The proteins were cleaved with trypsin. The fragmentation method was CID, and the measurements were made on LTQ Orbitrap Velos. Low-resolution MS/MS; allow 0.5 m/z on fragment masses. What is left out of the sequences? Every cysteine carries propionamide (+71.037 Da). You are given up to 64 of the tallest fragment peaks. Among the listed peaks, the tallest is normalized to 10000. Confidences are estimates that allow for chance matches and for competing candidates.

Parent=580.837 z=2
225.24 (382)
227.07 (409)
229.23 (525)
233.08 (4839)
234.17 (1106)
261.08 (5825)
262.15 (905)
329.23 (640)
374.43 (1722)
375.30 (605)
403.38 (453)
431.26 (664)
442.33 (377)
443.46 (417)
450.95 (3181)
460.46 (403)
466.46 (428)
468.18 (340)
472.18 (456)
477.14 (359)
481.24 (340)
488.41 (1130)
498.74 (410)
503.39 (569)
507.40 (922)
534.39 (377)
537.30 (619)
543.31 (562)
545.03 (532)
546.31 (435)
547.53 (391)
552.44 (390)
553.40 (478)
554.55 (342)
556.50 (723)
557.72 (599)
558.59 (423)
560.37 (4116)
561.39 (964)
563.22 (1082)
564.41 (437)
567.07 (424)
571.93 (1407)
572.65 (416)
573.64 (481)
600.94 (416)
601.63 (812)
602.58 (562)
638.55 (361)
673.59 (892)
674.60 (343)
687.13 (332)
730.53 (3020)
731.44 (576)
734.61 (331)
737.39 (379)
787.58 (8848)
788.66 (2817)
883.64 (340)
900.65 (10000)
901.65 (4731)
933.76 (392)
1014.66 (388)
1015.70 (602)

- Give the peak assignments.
  233.08 → a2
261.08 → y2 or b2
374.43 → y3 or b3
403.38 → a4
431.26 → b4
450.95 → y9^2+
488.41 → b5
503.39 → y4
507.40 → y10^2+
543.31 → y5-17
560.37 → y5
561.39 → y5 isotope
571.93 → prec-18^2+
601.63 → b6
673.59 → y6
674.60 → y6 isotope
730.53 → y7
731.44 → y7 isotope
787.58 → y8
788.66 → y8 isotope
900.65 → y9
901.65 → y9 isotope
1014.66 → b10

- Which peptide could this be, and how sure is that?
  FLLGGIGELNK
Probability correct: 99%